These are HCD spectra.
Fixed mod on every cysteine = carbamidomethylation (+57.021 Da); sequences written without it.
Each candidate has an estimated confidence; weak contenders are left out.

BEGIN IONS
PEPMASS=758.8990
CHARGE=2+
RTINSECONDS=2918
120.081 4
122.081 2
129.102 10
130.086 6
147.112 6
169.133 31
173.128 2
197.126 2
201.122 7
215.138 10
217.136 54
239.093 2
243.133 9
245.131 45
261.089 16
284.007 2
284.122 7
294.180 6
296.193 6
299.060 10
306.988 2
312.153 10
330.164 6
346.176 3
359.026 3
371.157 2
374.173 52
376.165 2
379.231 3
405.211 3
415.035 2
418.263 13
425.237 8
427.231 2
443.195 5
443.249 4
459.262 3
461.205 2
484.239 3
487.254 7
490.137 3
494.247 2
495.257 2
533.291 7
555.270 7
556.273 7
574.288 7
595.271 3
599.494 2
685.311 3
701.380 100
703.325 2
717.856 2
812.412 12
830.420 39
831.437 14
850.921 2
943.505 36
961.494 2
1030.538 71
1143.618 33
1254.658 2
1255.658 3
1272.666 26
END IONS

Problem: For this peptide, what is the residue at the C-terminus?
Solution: K, that is, lysine.

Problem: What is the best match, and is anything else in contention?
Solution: LMELSLEPADSLAK [0.99]

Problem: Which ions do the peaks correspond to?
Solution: 147.112 = y1, 418.263 = y4, 533.291 = y5, 701.380 = y7, 830.420 = y8, 943.505 = y9, 1030.538 = y10, 1143.618 = y11, 1272.666 = y12, 245.131 = b2, 374.173 = b3, 487.254 = b4, 574.288 = b5, 129.102 = y1-H2O, 130.086 = y1-NH3, 201.122 = y2-NH3, 812.412 = y8-H2O, 1254.658 = y12-H2O, 556.273 = b5-H2O, 217.136 = a2, 346.176 = a3, 459.262 = a4, 215.138 = int(EL-CO), 243.133 = int(EL), 261.089 = int(ME), 284.122 = int(PAD), 312.153 = int(ELS-H2O), 330.164 = int(ELS), 371.157 = int(PADS), 443.249 = int(ELSL), 461.205 = int(MELS), 484.239 = int(PADSL), 1255.658 = y12-H2O iso1

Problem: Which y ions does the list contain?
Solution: y1, y4, y5, y7, y8, y9, y10, y11 and y12.

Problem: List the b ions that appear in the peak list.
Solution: b2, b3, b4 and b5.